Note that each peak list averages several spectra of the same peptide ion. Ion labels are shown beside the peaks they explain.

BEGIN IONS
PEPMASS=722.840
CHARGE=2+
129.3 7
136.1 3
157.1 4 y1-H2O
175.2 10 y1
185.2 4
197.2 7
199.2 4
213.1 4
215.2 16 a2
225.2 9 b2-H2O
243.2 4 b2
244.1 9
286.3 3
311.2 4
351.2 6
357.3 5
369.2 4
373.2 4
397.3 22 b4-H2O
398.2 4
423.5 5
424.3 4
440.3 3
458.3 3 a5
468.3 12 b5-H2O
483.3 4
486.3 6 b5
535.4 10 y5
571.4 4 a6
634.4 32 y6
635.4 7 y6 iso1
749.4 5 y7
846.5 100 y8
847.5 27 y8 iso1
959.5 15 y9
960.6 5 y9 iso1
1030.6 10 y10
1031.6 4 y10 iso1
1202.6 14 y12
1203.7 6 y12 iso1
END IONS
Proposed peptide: ELGDALPDVGMGDR (confidence 99%)
Modifications: none | Theoretical neutral mass: 1443.6664 Da | Share of listed intensity explained: 79% | Cleavages seen: 8 of 13

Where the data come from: Sample: Zea mays. Dissociation method: HCD. MS2 resolution: low (0.5 m/z tolerance).